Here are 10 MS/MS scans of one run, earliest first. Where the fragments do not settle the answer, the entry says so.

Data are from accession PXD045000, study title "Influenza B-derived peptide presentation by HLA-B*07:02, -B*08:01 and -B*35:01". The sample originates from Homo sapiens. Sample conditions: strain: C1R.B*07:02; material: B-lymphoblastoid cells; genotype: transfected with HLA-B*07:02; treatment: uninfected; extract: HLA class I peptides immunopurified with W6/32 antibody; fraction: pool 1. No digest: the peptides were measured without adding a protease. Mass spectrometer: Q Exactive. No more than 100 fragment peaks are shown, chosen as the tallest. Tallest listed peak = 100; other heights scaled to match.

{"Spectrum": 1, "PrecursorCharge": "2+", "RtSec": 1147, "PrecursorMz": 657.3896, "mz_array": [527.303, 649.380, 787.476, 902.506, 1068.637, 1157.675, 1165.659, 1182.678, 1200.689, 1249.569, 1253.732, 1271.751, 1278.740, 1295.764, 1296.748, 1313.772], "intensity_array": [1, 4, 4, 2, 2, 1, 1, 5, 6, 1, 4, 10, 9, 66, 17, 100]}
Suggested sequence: RVRDGSKIRNL
How sure: 90%
Formula: C54H100N22O16
Theoretical neutral mass: 1312.7688 Da
Precursor error: -3.1 ppm
Explained intensity: 50%
Neutral mass: 1312.765 Da
Ion assignments: 527.303 [b4]; 787.476 [y7]; 902.506 [y8]; 1068.637 [b9]; 1157.675 [y10]; 1165.659 [b10-NH3]; 1182.678 [b10]; 1313.772 [precursor]

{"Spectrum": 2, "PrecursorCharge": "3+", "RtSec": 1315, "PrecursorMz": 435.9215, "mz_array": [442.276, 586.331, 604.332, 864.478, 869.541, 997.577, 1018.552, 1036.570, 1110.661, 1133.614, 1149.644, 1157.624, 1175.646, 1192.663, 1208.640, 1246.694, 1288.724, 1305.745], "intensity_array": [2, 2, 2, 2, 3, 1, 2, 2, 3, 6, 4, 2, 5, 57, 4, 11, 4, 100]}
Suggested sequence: RPRGPGVGSPGRI
How sure: 90%
Formula: C55H96N22O15
Theoretical neutral mass: 1304.7426 Da
Precursor error: +0.1 ppm
Explained intensity: 55%
Neutral mass: 1304.743 Da
Ion assignments: 442.276 [y4]; 586.331 [y6]; 604.332 [b6-NH3]; 864.478 [b9]; 1018.552 [b11]; 1149.644 [y12]; 1157.624 [b12-NH3]; 1305.745 [precursor]

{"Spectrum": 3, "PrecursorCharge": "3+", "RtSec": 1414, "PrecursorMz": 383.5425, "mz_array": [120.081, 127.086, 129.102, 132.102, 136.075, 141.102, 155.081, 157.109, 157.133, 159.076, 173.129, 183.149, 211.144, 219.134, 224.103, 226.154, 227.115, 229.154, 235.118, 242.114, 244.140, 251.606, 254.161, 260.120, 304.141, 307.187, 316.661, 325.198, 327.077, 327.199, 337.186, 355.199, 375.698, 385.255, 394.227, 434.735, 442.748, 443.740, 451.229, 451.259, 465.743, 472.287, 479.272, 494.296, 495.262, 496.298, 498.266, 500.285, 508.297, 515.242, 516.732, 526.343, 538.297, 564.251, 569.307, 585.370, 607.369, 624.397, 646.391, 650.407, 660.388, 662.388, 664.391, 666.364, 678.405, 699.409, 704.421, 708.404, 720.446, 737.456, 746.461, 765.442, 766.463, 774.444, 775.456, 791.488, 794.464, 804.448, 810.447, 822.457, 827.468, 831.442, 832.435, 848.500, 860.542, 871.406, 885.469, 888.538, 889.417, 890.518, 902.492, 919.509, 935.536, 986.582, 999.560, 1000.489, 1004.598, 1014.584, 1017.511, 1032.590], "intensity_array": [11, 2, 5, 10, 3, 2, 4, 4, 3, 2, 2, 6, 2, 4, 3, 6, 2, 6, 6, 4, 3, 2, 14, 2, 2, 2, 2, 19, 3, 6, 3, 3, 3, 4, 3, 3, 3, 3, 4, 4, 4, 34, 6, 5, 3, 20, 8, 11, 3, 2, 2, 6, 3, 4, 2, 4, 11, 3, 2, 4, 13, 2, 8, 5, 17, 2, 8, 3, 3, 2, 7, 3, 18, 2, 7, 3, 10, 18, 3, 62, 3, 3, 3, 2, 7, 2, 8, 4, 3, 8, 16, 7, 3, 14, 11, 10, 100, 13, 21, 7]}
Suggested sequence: SPHQNLSRPL
How sure: 90%
Formula: C49H81N17O15
Theoretical neutral mass: 1147.6098 Da
Precursor error: -3.6 ppm
Explained intensity: 14%
Neutral mass: 1147.606 Da
Ion assignments: 132.102 [y1]; 211.144 [y2-H2O]; 229.154 [y2]; 304.141 [b3-H2O]; 385.255 [y3]; 472.287 [y4]; 564.251 [b5]; 585.370 [y5]; 699.409 [y6]; 810.447 [y7-NH3]; 827.468 [y7]; 1000.489 [b9-NH3]; 1017.511 [b9]

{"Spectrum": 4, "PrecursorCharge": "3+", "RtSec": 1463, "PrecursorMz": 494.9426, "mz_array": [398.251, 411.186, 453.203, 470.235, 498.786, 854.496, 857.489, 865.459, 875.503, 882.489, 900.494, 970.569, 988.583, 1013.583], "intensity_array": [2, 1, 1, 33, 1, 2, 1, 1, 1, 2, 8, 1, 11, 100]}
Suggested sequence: RPTDPRRGAVSSAL
How sure: 60%
Neutral mass: 1481.806 Da
Ion assignments: 411.186 [internal PTDP]; 453.203 [b4-NH3]; 470.235 [b4]; 498.786 [y10-NH3++]; 1013.583 [y10]

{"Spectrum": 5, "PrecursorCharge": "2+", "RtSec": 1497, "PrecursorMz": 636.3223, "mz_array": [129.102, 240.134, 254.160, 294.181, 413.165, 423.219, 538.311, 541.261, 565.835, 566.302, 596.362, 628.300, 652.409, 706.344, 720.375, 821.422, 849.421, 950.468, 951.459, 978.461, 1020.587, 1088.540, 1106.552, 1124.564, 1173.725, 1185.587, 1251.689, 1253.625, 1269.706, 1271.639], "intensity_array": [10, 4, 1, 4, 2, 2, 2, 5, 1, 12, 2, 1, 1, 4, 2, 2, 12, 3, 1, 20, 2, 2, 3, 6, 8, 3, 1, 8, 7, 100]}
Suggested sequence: SPRGPAPGEEKF
How sure: 90%
Formula: C56H86N16O18
Theoretical neutral mass: 1270.6306 Da
Precursor error: -0.4 ppm
Explained intensity: 75%
Neutral mass: 1270.630 Da
Ion assignments: 294.181 [y2]; 413.165 [internal PGEE]; 423.219 [y3]; 538.311 [a6]; 541.261 [internal PGEEK]; 566.302 [b6]; 706.344 [y6]; 720.375 [b8]; 821.422 [a9]; 849.421 [b9]; 950.468 [a10]; 978.461 [b10]; 1088.540 [b11-H2O]; 1106.552 [b11]; 1271.639 [precursor]

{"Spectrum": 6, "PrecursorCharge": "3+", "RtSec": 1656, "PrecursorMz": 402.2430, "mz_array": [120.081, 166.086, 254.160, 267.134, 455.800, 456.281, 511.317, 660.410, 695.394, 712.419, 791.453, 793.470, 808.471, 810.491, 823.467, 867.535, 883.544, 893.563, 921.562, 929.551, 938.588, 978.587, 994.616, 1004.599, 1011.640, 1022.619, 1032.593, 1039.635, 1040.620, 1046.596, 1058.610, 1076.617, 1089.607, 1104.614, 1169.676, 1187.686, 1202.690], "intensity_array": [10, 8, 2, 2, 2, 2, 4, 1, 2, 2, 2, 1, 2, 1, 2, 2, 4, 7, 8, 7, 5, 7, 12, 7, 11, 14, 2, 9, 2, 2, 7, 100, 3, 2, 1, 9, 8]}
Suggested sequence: KPRSSRLLTF
How sure: 99%
Formula: C54H93N17O14
Theoretical neutral mass: 1203.7088 Da
Precursor error: -1.3 ppm
Explained intensity: 64%
Neutral mass: 1203.707 Da
Ion assignments: 120.081 [imm F]; 166.086 [y1]; 254.160 [internal PR]; 267.134 [y2]; 511.317 [b9-H2O++]; 695.394 [b6-NH3]; 712.419 [b6]; 808.471 [b7-NH3]; 823.467 [y7]; 921.562 [b8-NH3]; 938.588 [b8]; 1011.640 [a9]; 1039.635 [b9]; 1058.610 [y9-H2O]; 1076.617 [y9]

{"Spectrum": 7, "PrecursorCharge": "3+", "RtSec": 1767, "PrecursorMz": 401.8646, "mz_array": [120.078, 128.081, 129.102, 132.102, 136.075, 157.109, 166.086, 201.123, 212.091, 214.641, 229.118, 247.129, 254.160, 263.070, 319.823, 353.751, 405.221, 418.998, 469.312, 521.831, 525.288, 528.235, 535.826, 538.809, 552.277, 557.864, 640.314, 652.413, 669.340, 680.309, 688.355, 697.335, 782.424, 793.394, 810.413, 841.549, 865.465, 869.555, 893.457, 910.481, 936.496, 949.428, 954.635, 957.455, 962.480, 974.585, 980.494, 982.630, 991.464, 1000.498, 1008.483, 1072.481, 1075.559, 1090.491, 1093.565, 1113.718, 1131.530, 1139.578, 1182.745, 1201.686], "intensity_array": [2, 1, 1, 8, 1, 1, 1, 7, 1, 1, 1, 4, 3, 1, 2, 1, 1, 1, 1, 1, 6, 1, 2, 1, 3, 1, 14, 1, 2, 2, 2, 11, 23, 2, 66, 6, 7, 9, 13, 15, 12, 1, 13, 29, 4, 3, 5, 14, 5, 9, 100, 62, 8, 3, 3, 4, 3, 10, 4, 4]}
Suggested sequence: RPRDDGLM[+15.9949]DL
How sure: 99%
Formula: C48H82N16O18S
Theoretical neutral mass: 1202.5714 Da
Precursor error: +0.5 ppm
Explained intensity: 66%
Neutral mass: 1202.572 Da
Ion assignments: 132.102 [y1]; 229.118 [y2-H2O]; 247.129 [y2]; 254.160 [b2]; 525.288 [b4]; 528.235 [b9-NH3++]; 640.314 [b5]; 669.340 [a6]; 680.309 [b6-NH3]; 697.335 [b6]; 782.424 [a7]; 793.394 [b7-NH3]; 810.413 [b7]; 893.457 [b8-CH4SO]; 957.455 [b8]; 1008.483 [b9-CH4SO]; 1072.481 [b9]

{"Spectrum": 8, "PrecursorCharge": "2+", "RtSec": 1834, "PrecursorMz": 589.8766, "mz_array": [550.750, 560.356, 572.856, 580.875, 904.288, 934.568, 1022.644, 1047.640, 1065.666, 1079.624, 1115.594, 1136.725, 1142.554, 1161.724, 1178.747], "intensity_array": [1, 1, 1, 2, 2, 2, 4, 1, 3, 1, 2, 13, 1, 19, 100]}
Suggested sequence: RPRSALPRLL
How sure: 60%
Could also be: RPSALRRPLL - 30%
Neutral mass: 1177.739 Da
Ion assignments for the leading candidate: 580.875 [precursor-H2O++]; 934.568 [b8]; 1022.644 [y9]; 1047.640 [b9]; 1178.747 [precursor]

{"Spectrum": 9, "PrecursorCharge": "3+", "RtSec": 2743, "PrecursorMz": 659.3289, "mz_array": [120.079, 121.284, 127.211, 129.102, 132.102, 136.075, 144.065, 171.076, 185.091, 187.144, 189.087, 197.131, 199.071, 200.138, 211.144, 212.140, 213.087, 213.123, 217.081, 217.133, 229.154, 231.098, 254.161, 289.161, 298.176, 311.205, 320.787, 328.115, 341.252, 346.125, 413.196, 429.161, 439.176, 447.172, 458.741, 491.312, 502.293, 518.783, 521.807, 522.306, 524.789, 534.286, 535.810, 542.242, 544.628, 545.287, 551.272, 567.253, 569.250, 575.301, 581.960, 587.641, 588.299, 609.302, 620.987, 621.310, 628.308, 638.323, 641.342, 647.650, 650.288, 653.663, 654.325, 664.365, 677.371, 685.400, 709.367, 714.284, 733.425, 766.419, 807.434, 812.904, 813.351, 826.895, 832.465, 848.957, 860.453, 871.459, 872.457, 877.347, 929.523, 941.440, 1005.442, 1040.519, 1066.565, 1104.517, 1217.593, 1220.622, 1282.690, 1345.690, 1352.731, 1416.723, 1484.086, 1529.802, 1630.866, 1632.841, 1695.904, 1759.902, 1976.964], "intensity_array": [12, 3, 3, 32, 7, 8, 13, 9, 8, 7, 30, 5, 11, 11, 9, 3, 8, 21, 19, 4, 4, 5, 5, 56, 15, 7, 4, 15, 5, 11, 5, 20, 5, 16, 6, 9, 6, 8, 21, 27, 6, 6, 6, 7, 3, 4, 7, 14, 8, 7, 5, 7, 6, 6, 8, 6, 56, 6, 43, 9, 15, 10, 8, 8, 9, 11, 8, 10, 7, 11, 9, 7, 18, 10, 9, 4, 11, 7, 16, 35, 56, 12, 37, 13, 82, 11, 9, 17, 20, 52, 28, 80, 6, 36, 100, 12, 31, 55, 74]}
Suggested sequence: DTETIAKLVKYM[+15.9949]YDNR
How sure: 99%
Formula: C86H138N22O29S
Theoretical neutral mass: 1974.9721 Da
Precursor error: -3.6 ppm
Explained intensity: 51%
Neutral mass: 1974.965 Da
Ion assignments: 136.075 [imm Y]; 189.087 [a2]; 199.071 [b2-H2O]; 200.138 [internal AK]; 213.087 [internal TE-H2O]; 217.081 [b2]; 231.098 [internal TE]; 289.161 [y2]; 328.115 [b3-H2O]; 341.252 [internal KLV]; 346.125 [b3]; 429.161 [b4-H2O]; 439.176 [y6++]; 447.172 [b4]; 542.242 [b5-H2O]; 567.253 [y4]; 609.302 [y9++]; 620.987 [y15+++]; 650.288 [y5-CH4SO]; 653.663 [precursor-NH3+++]; 714.284 [y5]; 813.351 [y6-CH4SO]; 871.459 [y14-H2O++]; 872.457 [b8]; 877.347 [y6]; 941.440 [y7-CH4SO]; 1005.442 [y7]; 1040.519 [y8-CH4SO]; 1104.517 [y8]; 1217.593 [y9]; 1345.690 [y10]; 1352.731 [y11-CH4SO]; 1416.723 [y11]; 1529.802 [y12]; 1630.866 [y13]; 1695.904 [y14-CH4SO]; 1759.902 [y14]

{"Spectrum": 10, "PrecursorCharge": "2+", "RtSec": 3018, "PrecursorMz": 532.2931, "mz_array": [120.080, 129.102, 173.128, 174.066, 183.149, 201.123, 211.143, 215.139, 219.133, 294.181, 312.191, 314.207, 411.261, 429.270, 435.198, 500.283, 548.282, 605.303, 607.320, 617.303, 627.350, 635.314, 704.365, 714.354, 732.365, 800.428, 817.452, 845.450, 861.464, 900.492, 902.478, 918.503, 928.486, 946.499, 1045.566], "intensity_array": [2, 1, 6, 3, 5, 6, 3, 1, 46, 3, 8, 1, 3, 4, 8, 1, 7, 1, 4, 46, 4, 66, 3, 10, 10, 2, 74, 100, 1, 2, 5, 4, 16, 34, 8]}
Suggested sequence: RYDLSPITV
How sure: 99%
Formula: C48H78N12O15
Theoretical neutral mass: 1062.5710 Da
Precursor error: +0.6 ppm
Explained intensity: 92%
Neutral mass: 1062.572 Da
Ion assignments: 183.149 [internal PI-CO]; 201.123 [y2-H2O]; 211.143 [internal PI]; 215.139 [internal IT]; 219.133 [y2]; 294.181 [internal PIT-H2O]; 312.191 [internal PIT]; 314.207 [y3-H2O]; 411.261 [y4-H2O]; 429.270 [y4]; 435.198 [b3]; 548.282 [b4]; 607.320 [a5]; 617.303 [b5-H2O]; 635.314 [b5]; 714.354 [b6-H2O]; 732.365 [b6]; 817.452 [a7]; 845.450 [b7]; 918.503 [a8]; 928.486 [b8-H2O]; 946.499 [b8]